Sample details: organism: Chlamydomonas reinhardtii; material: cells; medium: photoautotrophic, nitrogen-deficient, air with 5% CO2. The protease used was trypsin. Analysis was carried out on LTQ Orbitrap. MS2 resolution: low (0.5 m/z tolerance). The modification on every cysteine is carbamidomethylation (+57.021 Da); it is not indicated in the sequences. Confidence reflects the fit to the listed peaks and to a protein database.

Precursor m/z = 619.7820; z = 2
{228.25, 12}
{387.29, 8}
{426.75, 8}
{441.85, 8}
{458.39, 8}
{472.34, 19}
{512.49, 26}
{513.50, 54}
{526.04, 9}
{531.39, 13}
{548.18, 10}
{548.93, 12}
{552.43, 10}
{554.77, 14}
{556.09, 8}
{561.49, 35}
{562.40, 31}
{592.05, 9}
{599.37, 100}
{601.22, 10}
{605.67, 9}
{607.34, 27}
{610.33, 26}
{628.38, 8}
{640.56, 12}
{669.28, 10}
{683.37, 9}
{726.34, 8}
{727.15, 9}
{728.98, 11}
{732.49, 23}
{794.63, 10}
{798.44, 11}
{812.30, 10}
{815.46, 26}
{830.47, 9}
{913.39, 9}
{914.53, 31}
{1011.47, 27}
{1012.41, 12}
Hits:
1. KVT[Phospho]FNAALS[Phospho]K: very high, 99%
PTMs: phosphorylation on T3 and phosphorylation on S9; Precursor mass error: -1.2 ppm; Neutral mass: 1237.549 Da
Labelled peaks:
{228.25, 12} (b2)
{387.29, 8} (unassigned)
{426.75, 8} (unassigned)
{441.85, 8} (unassigned)
{458.39, 8} (b4-H3PO4)
{472.34, 19} (unassigned)
{512.49, 26} (unassigned)
{513.50, 54} (unassigned)
{526.04, 9} (unassigned)
{531.39, 13} (unassigned)
{548.18, 10} (unassigned)
{548.93, 12} (unassigned)
{552.43, 10} (unassigned)
{554.77, 14} (unassigned)
{556.09, 8} (b4 or y9(2+))
{561.49, 35} (unassigned)
{562.40, 31} (unassigned)
{592.05, 9} (unassigned)
{599.37, 100} (unassigned)
{601.22, 10} (unassigned)
{605.67, 9} (unassigned)
{607.34, 27} (unassigned)
{610.33, 26} (unassigned)
{628.38, 8} (unassigned)
{640.56, 12} (unassigned)
{669.28, 10} (unassigned)
{683.37, 9} (y6)
{726.34, 8} (unassigned)
{727.15, 9} (unassigned)
{728.98, 11} (unassigned)
{732.49, 23} (y7-H3PO4)
{794.63, 10} (unassigned)
{798.44, 11} (unassigned)
{812.30, 10} (b7)
{815.46, 26} (unassigned)
{830.47, 9} (y7)
{913.39, 9} (y8-H3PO4)
{914.53, 31} (unassigned)
{1011.47, 27} (y8)
{1012.41, 12} (unassigned)